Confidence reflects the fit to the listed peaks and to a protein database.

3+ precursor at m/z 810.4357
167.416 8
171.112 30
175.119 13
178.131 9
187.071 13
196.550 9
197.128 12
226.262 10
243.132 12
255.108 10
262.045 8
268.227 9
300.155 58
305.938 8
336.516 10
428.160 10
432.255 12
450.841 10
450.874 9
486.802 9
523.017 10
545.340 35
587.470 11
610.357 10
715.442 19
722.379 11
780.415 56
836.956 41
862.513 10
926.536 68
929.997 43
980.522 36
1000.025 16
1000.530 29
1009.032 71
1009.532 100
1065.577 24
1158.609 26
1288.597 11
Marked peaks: 175.119 (y1), 432.255 (y4), 545.340 (y5), 715.442 (y7), 926.536 (y9), 780.415 (y15++), 836.956 (y16++), 929.997 (y17++), 980.522 (y18++), 1009.032 (y19++), 1065.577 (y20++), 1158.609 (y22++), 171.112 (b2), 300.155 (b3), 1000.025 (y19-H2O++), 1000.530 (y19-NH3++), 187.071 (internal GE), 243.132 (internal EL), 1009.532 (y19++ isotope)
Top hit: LGELGTWLGGRDFTPNGIIASVR
Estimated confidence: 99%
Modifications: none | Monoisotopic mass: 2428.2863 Da | Explained intensity: 78% | Cleavages seen: 13 of 22 | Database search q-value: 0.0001 | Neutral mass: 2428.285 Da | Residues the ladder does not order: G9-T14, P15-N16, G17-I18, A20-V22

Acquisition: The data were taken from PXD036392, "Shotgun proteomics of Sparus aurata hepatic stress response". The sample analysed here came from Sparus aurata. Experimental condition: material: liver; trial: overcrowding; time: 54 days. The proteins were cleaved with trypsin. Mass spectrometer used: Q Exactive.